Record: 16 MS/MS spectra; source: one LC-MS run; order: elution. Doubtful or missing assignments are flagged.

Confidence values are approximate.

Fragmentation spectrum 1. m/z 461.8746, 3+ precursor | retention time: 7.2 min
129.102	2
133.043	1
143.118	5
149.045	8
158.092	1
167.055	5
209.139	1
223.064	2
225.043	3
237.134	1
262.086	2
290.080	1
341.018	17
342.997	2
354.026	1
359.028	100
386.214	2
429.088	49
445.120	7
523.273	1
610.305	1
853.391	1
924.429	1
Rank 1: AVC[Carbamidomethyl]EADQSHGGPR
Reliability: fairly confident, 90%
Annotation:
129.102	2	unknown
133.043	1	Imm-C(cam)
143.118	5	a2
149.045	8	unknown
158.092	1	y1-NH3
167.055	5	unknown
209.139	1	unknown
223.064	2	unknown
225.043	3	unknown
237.134	1	unknown
262.086	2	unknown
290.080	1	unknown
341.018	17	unknown
342.997	2	unknown
354.026	1	unknown
359.028	100	unknown
386.214	2	y4
429.088	49	unknown
445.120	7	unknown
523.273	1	y5
610.305	1	y6
853.391	1	y8
924.429	1	y9

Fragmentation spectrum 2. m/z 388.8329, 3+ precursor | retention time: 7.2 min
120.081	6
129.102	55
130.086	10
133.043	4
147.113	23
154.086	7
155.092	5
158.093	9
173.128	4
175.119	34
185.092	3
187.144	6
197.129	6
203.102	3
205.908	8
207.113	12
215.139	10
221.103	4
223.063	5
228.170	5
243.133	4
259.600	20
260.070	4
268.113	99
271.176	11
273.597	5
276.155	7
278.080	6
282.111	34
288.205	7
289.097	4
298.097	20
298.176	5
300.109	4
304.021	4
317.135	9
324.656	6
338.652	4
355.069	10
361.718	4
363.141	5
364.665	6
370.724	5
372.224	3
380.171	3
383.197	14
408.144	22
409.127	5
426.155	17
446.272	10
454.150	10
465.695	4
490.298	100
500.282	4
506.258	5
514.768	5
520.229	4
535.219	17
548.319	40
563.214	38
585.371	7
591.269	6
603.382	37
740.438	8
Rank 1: SFSDHAQC[Carbamidomethyl]GR
Reliability: fairly confident, 90%
Annotation:
120.081	6	Imm-F
129.102	55	unknown
130.086	10	unknown
133.043	4	Imm-C(cam)
147.113	23	unknown
154.086	7	unknown
155.092	5	unknown
158.093	9	y1-NH3
173.128	4	unknown
175.119	34	y1
185.092	3	unknown
187.144	6	unknown
197.129	6	unknown
203.102	3	unknown
205.908	8	unknown
207.113	12	a2
215.139	10	unknown
221.103	4	unknown
223.063	5	unknown
228.170	5	unknown
243.133	4	unknown
259.600	20	unknown
260.070	4	unknown
268.113	99	unknown
271.176	11	unknown
273.597	5	unknown
276.155	7	unknown
278.080	6	unknown
282.111	34	unknown
288.205	7	unknown
289.097	4	unknown
298.097	20	unknown
298.176	5	unknown
300.109	4	unknown
304.021	4	unknown
317.135	9	unknown
324.656	6	unknown
338.652	4	unknown
355.069	10	unknown
361.718	4	unknown
363.141	5	unknown
364.665	6	y6^2+
370.724	5	unknown
372.224	3	unknown
380.171	3	unknown
383.197	14	unknown
408.144	22	unknown
409.127	5	unknown
426.155	17	unknown
446.272	10	unknown
454.150	10	unknown
465.695	4	y8^2+
490.298	100	unknown
500.282	4	unknown
506.258	5	unknown
514.768	5	unknown
520.229	4	y4
535.219	17	unknown
548.319	40	unknown
563.214	38	unknown
585.371	7	unknown
591.269	6	y5
603.382	37	unknown
740.438	8	unknown
Likely co-fragmented peptide: HC[Carbamidomethyl]QHLTTLR/3 at m/z 389.20, with y2 288.205, b2 298.097, b3 426.155, y4 490.298, b4 563.214, y5 603.382, y6 740.438

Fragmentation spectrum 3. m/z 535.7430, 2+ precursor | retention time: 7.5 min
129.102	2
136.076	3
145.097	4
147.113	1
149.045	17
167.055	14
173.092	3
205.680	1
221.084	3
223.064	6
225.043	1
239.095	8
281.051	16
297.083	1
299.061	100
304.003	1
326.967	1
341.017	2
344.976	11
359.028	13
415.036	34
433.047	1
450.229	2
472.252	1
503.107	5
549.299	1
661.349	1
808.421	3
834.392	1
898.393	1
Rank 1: TASDM[Oxidation]VSTSR
Reliability: fairly confident, 90%
Annotation:
129.102	2	unknown
136.076	3	unknown
145.097	4	a2
147.113	1	unknown
149.045	17	unknown
167.055	14	unknown
173.092	3	b2
205.680	1	unknown
221.084	3	unknown
223.064	6	unknown
225.043	1	unknown
239.095	8	unknown
281.051	16	unknown
297.083	1	unknown
299.061	100	unknown
304.003	1	unknown
326.967	1	unknown
341.017	2	unknown
344.976	11	unknown
359.028	13	unknown
415.036	34	unknown
433.047	1	unknown
450.229	2	y4
472.252	1	unknown
503.107	5	unknown
549.299	1	y5
661.349	1	unknown
808.421	3	unknown
834.392	1	y8-CH4SO
898.393	1	y8

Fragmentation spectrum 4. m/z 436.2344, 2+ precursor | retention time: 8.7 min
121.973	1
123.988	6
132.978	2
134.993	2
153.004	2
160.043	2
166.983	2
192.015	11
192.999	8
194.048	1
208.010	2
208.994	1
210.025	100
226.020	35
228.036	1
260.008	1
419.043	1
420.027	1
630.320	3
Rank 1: LQGPETAR
Reliability: tentative, 60%
Annotation:
121.973	1	unknown
123.988	6	unknown
132.978	2	unknown
134.993	2	unknown
153.004	2	unknown
160.043	2	unknown
166.983	2	unknown
192.015	11	unknown
192.999	8	unknown
194.048	1	unknown
208.010	2	unknown
208.994	1	unknown
210.025	100	unknown
226.020	35	unknown
228.036	1	unknown
260.008	1	unknown
419.043	1	unknown
420.027	1	unknown
630.320	3	y6

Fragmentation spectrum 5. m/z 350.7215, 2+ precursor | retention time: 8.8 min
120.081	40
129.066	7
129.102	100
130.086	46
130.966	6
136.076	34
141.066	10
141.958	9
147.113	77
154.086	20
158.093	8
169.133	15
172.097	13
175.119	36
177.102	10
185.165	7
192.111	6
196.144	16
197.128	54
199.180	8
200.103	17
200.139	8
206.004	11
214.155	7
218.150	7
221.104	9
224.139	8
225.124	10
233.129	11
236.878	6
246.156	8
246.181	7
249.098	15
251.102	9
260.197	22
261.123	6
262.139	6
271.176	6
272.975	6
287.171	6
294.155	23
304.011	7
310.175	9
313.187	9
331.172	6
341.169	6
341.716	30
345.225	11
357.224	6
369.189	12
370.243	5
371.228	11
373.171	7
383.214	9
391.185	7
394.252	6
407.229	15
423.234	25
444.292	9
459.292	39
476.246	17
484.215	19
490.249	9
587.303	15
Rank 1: no confident match

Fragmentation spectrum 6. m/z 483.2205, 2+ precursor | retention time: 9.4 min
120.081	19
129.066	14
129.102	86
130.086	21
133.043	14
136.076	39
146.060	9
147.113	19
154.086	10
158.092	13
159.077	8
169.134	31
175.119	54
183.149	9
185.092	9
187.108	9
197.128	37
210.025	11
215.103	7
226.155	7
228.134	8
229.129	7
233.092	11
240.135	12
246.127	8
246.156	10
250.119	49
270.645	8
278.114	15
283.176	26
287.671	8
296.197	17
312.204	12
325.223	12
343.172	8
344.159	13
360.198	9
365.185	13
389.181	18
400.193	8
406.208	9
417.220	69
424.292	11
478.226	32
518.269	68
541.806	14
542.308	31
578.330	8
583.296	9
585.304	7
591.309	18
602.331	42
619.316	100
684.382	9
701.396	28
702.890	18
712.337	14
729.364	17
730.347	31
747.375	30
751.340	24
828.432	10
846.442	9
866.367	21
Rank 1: VDC[Carbamidomethyl]LSSER
Reliability: fairly confident, 90%
Annotation:
120.081	19	unknown
129.066	14	unknown
129.102	86	unknown
130.086	21	unknown
133.043	14	Imm-C(cam)
136.076	39	unknown
146.060	9	unknown
147.113	19	unknown
154.086	10	unknown
158.092	13	y1-NH3
159.077	8	unknown
169.134	31	unknown
175.119	54	y1
183.149	9	unknown
185.092	9	unknown
187.108	9	a2
197.128	37	unknown
210.025	11	unknown
215.103	7	b2
226.155	7	unknown
228.134	8	unknown
229.129	7	unknown
233.092	11	unknown
240.135	12	unknown
246.127	8	unknown
246.156	10	unknown
250.119	49	unknown
270.645	8	unknown
278.114	15	unknown
283.176	26	unknown
287.671	8	unknown
296.197	17	unknown
312.204	12	unknown
325.223	12	unknown
343.172	8	unknown
344.159	13	unknown
360.198	9	unknown
365.185	13	unknown
389.181	18	unknown
400.193	8	unknown
406.208	9	unknown
417.220	69	unknown
424.292	11	unknown
478.226	32	y4
518.269	68	unknown
541.806	14	unknown
542.308	31	unknown
578.330	8	unknown
583.296	9	unknown
585.304	7	unknown
591.309	18	y5
602.331	42	unknown
619.316	100	unknown
684.382	9	unknown
701.396	28	unknown
702.890	18	unknown
712.337	14	unknown
729.364	17	unknown
730.347	31	unknown
747.375	30	unknown
751.340	24	y6
828.432	10	unknown
846.442	9	unknown
866.367	21	y7
Likely co-fragmented peptide: NYKPVVQTTGNAR/3 at m/z 483.26, with y2 246.156, b2 278.114, y3 360.198, b3 406.208, y4 417.220, y5 518.269, b5 602.331, y6 619.316, b6 701.396, y7 747.375, y8 846.442

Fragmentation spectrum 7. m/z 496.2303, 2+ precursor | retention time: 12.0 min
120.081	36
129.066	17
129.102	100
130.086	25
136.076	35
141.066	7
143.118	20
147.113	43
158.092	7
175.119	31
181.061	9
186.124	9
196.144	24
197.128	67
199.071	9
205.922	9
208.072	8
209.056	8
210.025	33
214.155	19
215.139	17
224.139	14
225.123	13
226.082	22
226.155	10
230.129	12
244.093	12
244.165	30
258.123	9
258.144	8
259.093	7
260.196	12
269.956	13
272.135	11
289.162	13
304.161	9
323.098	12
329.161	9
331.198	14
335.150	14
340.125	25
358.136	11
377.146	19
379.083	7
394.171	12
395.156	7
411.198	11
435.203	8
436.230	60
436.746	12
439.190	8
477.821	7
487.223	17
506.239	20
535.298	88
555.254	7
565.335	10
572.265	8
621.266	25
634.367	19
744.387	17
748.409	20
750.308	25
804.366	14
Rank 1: QLEDAMRE
Reliability: fairly confident, 90%
Annotation:
120.081	36	unknown
129.066	17	unknown
129.102	100	unknown
130.086	25	unknown
136.076	35	unknown
141.066	7	unknown
143.118	20	unknown
147.113	43	unknown
158.092	7	unknown
175.119	31	unknown
181.061	9	unknown
186.124	9	unknown
196.144	24	unknown
197.128	67	unknown
199.071	9	unknown
205.922	9	unknown
208.072	8	unknown
209.056	8	unknown
210.025	33	unknown
214.155	19	a2
215.139	17	unknown
224.139	14	b2-H2O
225.123	13	b2-NH3
226.082	22	unknown
226.155	10	unknown
230.129	12	unknown
244.093	12	unknown
244.165	30	unknown
258.123	9	unknown
258.144	8	unknown
259.093	7	unknown
260.196	12	unknown
269.956	13	unknown
272.135	11	unknown
289.162	13	unknown
304.161	9	y2
323.098	12	unknown
329.161	9	unknown
331.198	14	unknown
335.150	14	unknown
340.125	25	unknown
358.136	11	unknown
377.146	19	unknown
379.083	7	unknown
394.171	12	unknown
395.156	7	unknown
411.198	11	unknown
435.203	8	y3
436.230	60	unknown
436.746	12	unknown
439.190	8	unknown
477.821	7	unknown
487.223	17	p-H2O^2+
506.239	20	y4
535.298	88	unknown
555.254	7	unknown
565.335	10	unknown
572.265	8	unknown
621.266	25	y5
634.367	19	unknown
744.387	17	unknown
748.409	20	unknown
750.308	25	y6
804.366	14	unknown

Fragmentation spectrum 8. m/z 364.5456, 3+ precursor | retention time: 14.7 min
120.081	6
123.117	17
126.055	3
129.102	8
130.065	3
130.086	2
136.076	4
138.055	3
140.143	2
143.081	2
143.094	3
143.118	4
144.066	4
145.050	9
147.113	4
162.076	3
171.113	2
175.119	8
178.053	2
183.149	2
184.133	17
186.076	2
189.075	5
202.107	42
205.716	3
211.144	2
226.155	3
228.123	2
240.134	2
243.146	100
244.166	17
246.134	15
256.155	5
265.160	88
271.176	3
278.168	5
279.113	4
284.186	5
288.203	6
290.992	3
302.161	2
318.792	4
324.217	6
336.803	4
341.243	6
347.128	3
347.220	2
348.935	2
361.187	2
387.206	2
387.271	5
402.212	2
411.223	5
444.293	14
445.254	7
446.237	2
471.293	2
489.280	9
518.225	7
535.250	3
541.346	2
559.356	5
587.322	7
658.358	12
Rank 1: KEYNIGVLR
Reliability: fairly confident, 90%
Annotation:
120.081	6	unknown
123.117	17	unknown
126.055	3	unknown
129.102	8	unknown
130.065	3	unknown
130.086	2	unknown
136.076	4	Imm-Y
138.055	3	unknown
140.143	2	unknown
143.081	2	unknown
143.094	3	unknown
143.118	4	unknown
144.066	4	unknown
145.050	9	unknown
147.113	4	unknown
162.076	3	unknown
171.113	2	unknown
175.119	8	y1
178.053	2	unknown
183.149	2	unknown
184.133	17	unknown
186.076	2	unknown
189.075	5	unknown
202.107	42	unknown
205.716	3	unknown
211.144	2	unknown
226.155	3	unknown
228.123	2	unknown
240.134	2	b2-H2O
243.146	100	unknown
244.166	17	unknown
246.134	15	unknown
256.155	5	unknown
265.160	88	unknown
271.176	3	y2-NH3
278.168	5	unknown
279.113	4	unknown
284.186	5	unknown
288.203	6	y2
290.992	3	unknown
302.161	2	unknown
318.792	4	unknown
324.217	6	unknown
336.803	4	unknown
341.243	6	unknown
347.128	3	unknown
347.220	2	unknown
348.935	2	unknown
361.187	2	unknown
387.206	2	unknown
387.271	5	y3
402.212	2	unknown
411.223	5	unknown
444.293	14	y4
445.254	7	unknown
446.237	2	unknown
471.293	2	unknown
489.280	9	unknown
518.225	7	b4-NH3
535.250	3	b4
541.346	2	unknown
559.356	5	unknown
587.322	7	unknown
658.358	12	unknown

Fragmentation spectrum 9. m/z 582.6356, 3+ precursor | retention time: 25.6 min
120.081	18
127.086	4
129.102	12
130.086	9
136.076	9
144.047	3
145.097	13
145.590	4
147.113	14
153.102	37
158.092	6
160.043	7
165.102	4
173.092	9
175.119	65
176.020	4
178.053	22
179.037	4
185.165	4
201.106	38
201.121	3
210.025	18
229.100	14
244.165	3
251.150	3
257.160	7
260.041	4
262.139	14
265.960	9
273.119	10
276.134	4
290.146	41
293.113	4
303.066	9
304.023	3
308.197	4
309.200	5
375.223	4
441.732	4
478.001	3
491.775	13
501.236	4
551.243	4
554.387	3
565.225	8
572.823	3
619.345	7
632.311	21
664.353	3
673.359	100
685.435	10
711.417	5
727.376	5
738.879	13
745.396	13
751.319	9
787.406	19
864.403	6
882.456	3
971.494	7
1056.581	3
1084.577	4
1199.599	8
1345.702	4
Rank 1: ATPMPSRPSTTPFIDK
Reliability: fairly confident, 90%
Annotation:
120.081	18	Imm-F
127.086	4	unknown
129.102	12	y1-H2O
130.086	9	y1-NH3
136.076	9	unknown
144.047	3	unknown
145.097	13	a2
145.590	4	unknown
147.113	14	y1
153.102	37	unknown
158.092	6	unknown
160.043	7	unknown
165.102	4	unknown
173.092	9	b2
175.119	65	unknown
176.020	4	unknown
178.053	22	unknown
179.037	4	unknown
185.165	4	unknown
201.106	38	unknown
201.121	3	unknown
210.025	18	unknown
229.100	14	unknown
244.165	3	unknown
251.150	3	unknown
257.160	7	unknown
260.041	4	unknown
262.139	14	y2
265.960	9	unknown
273.119	10	unknown
276.134	4	unknown
290.146	41	unknown
293.113	4	unknown
303.066	9	unknown
304.023	3	unknown
308.197	4	unknown
309.200	5	unknown
375.223	4	y3
441.732	4	unknown
478.001	3	unknown
491.775	13	unknown
501.236	4	unknown
551.243	4	unknown
554.387	3	unknown
565.225	8	unknown
572.823	3	unknown
619.345	7	y5
632.311	21	unknown
664.353	3	y12-H2O^2+
673.359	100	y12^2+
685.435	10	unknown
711.417	5	unknown
727.376	5	unknown
738.879	13	y13^2+
745.396	13	unknown
751.319	9	unknown
787.406	19	y14^2+
864.403	6	unknown
882.456	3	unknown
971.494	7	unknown
1056.581	3	unknown
1084.577	4	unknown
1199.599	8	unknown
1345.702	4	y12

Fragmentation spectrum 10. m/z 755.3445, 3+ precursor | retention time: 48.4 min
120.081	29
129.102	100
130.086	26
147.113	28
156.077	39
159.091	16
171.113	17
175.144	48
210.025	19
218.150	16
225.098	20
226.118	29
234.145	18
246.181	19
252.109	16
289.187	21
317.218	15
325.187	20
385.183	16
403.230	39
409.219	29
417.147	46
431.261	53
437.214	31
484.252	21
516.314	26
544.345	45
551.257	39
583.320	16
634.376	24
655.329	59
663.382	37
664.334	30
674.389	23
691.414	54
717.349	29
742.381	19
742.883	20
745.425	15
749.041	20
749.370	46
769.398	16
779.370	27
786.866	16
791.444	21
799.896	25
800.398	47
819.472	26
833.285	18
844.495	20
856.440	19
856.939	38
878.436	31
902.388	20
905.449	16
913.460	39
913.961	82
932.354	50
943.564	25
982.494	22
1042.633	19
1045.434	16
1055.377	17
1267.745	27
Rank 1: unassigned

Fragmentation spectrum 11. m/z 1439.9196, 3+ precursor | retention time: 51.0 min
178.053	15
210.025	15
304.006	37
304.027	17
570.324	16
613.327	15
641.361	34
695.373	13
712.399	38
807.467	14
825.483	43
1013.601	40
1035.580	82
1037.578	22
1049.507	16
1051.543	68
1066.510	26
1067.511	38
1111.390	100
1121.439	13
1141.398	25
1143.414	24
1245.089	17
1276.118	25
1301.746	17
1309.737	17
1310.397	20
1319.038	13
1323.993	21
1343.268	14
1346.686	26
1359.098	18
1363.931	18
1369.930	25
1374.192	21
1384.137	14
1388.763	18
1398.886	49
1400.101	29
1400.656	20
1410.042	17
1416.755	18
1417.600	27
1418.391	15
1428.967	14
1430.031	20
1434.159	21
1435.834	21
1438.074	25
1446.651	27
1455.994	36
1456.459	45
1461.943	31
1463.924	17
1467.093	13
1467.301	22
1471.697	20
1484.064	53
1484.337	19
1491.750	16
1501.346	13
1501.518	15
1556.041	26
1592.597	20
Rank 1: no reliable match

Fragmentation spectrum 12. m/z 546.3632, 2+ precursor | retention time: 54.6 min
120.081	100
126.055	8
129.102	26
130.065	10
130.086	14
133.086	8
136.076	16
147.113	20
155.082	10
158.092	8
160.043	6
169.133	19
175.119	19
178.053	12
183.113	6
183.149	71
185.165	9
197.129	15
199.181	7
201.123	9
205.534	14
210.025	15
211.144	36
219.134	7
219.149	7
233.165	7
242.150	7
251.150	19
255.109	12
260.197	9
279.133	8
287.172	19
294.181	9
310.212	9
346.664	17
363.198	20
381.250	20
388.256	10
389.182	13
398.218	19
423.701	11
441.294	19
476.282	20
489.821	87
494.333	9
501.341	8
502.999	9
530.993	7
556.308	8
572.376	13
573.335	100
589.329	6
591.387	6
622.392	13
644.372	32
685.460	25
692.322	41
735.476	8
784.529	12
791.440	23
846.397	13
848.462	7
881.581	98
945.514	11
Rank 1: LPPVLAIQLK
Reliability: confident, 99%
Annotation:
120.081	100	unknown
126.055	8	unknown
129.102	26	y1-H2O
130.065	10	unknown
130.086	14	y1-NH3
133.086	8	unknown
136.076	16	unknown
147.113	20	y1
155.082	10	unknown
158.092	8	unknown
160.043	6	unknown
169.133	19	unknown
175.119	19	unknown
178.053	12	unknown
183.113	6	unknown
183.149	71	a2
185.165	9	unknown
197.129	15	unknown
199.181	7	unknown
201.123	9	unknown
205.534	14	unknown
210.025	15	unknown
211.144	36	b2
219.134	7	unknown
219.149	7	unknown
233.165	7	unknown
242.150	7	unknown
251.150	19	unknown
255.109	12	unknown
260.197	9	y2
279.133	8	unknown
287.172	19	unknown
294.181	9	internal PPV
310.212	9	internal PVL
346.664	17	unknown
363.198	20	unknown
381.250	20	internal PVLA
388.256	10	y3
389.182	13	unknown
398.218	19	unknown
423.701	11	unknown
441.294	19	y8^2+
476.282	20	unknown
489.821	87	y9^2+
494.333	9	internal PVLAI
501.341	8	y4
502.999	9	unknown
530.993	7	unknown
556.308	8	unknown
572.376	13	y5
573.335	100	unknown
589.329	6	unknown
591.387	6	b6
622.392	13	internal PVLAIQ
644.372	32	unknown
685.460	25	y6
692.322	41	unknown
735.476	8	unknown
784.529	12	y7
791.440	23	unknown
846.397	13	unknown
848.462	7	unknown
881.581	98	y8
945.514	11	unknown

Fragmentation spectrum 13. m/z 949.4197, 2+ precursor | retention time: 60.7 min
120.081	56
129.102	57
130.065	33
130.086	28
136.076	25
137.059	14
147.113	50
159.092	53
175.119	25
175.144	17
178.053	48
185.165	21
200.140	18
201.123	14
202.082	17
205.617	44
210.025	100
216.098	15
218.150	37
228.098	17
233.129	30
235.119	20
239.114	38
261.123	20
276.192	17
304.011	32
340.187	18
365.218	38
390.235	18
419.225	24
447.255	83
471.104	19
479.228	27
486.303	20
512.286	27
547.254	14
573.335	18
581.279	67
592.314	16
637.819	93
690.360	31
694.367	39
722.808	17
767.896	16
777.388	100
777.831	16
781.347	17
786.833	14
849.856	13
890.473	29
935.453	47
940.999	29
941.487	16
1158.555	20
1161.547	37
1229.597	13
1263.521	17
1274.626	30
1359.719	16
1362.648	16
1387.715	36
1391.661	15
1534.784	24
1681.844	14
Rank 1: C[Carbamidomethyl]M[Oxidation]LDWTDC[Carbamidomethyl]NLSPTLR
Reliability: fairly confident, 90%
Annotation:
120.081	56	unknown
129.102	57	unknown
130.065	33	unknown
130.086	28	unknown
136.076	25	unknown
137.059	14	unknown
147.113	50	unknown
159.092	53	Imm-W
175.119	25	y1
175.144	17	unknown
178.053	48	unknown
185.165	21	unknown
200.140	18	unknown
201.123	14	unknown
202.082	17	unknown
205.617	44	unknown
210.025	100	unknown
216.098	15	unknown
218.150	37	unknown
228.098	17	unknown
233.129	30	unknown
235.119	20	unknown
239.114	38	unknown
261.123	20	unknown
276.192	17	unknown
304.011	32	unknown
340.187	18	unknown
365.218	38	unknown
390.235	18	unknown
419.225	24	unknown
447.255	83	unknown
471.104	19	unknown
479.228	27	unknown
486.303	20	y4
512.286	27	unknown
547.254	14	unknown
573.335	18	y5
581.279	67	unknown
592.314	16	unknown
637.819	93	unknown
690.360	31	unknown
694.367	39	unknown
722.808	17	unknown
767.896	16	unknown
777.388	100	unknown
777.831	16	unknown
781.347	17	unknown
786.833	14	unknown
849.856	13	unknown
890.473	29	unknown
935.453	47	unknown
940.999	29	unknown
941.487	16	unknown
1158.555	20	y10-H2O
1161.547	37	unknown
1229.597	13	unknown
1263.521	17	unknown
1274.626	30	unknown
1359.719	16	unknown
1362.648	16	y11
1387.715	36	unknown
1391.661	15	unknown
1534.784	24	unknown
1681.844	14	unknown

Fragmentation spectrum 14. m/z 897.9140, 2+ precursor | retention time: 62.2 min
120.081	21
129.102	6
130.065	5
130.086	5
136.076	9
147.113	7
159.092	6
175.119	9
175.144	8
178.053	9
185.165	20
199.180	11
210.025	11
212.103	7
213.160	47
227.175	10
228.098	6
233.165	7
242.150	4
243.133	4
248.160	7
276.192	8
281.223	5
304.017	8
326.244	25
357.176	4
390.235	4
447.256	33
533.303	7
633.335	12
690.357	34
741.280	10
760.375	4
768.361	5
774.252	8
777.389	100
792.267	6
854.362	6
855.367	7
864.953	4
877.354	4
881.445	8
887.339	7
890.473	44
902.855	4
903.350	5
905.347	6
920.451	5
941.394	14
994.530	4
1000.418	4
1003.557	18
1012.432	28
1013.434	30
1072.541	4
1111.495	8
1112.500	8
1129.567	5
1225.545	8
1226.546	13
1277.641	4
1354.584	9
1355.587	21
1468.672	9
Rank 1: unassigned

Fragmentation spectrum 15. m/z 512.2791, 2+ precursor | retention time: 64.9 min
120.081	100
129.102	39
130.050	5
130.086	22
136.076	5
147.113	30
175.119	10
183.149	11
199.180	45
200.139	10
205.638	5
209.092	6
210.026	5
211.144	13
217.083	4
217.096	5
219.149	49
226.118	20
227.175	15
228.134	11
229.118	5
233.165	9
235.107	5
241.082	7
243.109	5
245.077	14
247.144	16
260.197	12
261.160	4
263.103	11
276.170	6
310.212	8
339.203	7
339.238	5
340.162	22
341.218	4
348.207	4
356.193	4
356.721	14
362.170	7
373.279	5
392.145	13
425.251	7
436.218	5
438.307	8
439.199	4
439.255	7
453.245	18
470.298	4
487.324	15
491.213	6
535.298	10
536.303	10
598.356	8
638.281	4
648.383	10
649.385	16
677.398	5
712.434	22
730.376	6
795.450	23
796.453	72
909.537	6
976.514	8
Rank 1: EVLPQYFK
Reliability: leaning, 75%
Other possibilities: LEMYNILK, doubtful, 15%
The fragments do not clearly separate these candidates.
Annotation, taking the likeliest candidate:
120.081	100	Imm-F
129.102	39	y1-H2O
130.050	5	unknown
130.086	22	y1-NH3
136.076	5	Imm-Y
147.113	30	y1
175.119	10	unknown
183.149	11	unknown
199.180	45	unknown
200.139	10	unknown
205.638	5	unknown
209.092	6	unknown
210.026	5	unknown
211.144	13	unknown
217.083	4	unknown
217.096	5	unknown
219.149	49	unknown
226.118	20	unknown
227.175	15	unknown
228.134	11	unknown
229.118	5	b2
233.165	9	unknown
235.107	5	unknown
241.082	7	unknown
243.109	5	unknown
245.077	14	unknown
247.144	16	unknown
260.197	12	unknown
261.160	4	unknown
263.103	11	unknown
276.170	6	y2-H2O
310.212	8	internal VLP
339.203	7	internal LPQ
339.238	5	unknown
340.162	22	unknown
341.218	4	unknown
348.207	4	unknown
356.193	4	unknown
356.721	14	unknown
362.170	7	unknown
373.279	5	unknown
392.145	13	unknown
425.251	7	unknown
436.218	5	unknown
438.307	8	unknown
439.199	4	internal QYF
439.255	7	b4
453.245	18	unknown
470.298	4	unknown
487.324	15	unknown
491.213	6	unknown
535.298	10	unknown
536.303	10	unknown
598.356	8	unknown
638.281	4	unknown
648.383	10	unknown
649.385	16	unknown
677.398	5	unknown
712.434	22	unknown
730.376	6	b6
795.450	23	unknown
796.453	72	unknown
909.537	6	unknown
976.514	8	unknown
Likely co-fragmented peptide: LIFLNFVR/2 at m/z 511.31, with y1 175.119, b2 227.175, b4 487.324, y4 535.298, y5 648.383, y6 795.450

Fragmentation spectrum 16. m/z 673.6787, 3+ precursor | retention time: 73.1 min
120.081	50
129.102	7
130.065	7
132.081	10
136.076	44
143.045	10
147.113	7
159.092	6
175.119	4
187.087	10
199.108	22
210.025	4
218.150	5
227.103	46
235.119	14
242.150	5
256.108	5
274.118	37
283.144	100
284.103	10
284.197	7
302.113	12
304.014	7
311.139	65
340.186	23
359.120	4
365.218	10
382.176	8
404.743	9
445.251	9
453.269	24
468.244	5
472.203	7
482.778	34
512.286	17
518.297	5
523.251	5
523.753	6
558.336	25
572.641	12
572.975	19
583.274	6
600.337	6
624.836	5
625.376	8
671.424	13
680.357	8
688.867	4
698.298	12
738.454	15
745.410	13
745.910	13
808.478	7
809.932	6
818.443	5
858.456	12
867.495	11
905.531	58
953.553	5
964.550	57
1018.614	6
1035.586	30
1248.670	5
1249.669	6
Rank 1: unidentified
Several fragments fit a peptide of similar m/z: DWPELQDDIPHILAQAR/3 at m/z 673.01, with y1 175.119, b2 302.113, y4 445.251, y5 558.336, y6 671.424, y7 808.478, y8 905.531, y9 1018.614, y11 1248.670

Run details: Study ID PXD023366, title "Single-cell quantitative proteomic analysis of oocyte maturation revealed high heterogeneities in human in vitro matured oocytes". Species sampled: Homo sapiens. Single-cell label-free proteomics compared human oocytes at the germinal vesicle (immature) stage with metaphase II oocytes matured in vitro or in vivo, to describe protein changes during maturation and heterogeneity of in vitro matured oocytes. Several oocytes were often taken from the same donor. Single oocytes lysed in RapiGest, reduced with DTT, alkylated with iodoacetamide, digested with trypsin, desalted on StageTips; label-free LC-MS/MS on a Q Exactive HF. Experimental condition: material: oocyte (single cell); time: metaphase II; treatment: in vitro maturation. The enzyme used for digestion was trypsin. Acquisition: HCD on Q Exactive HF.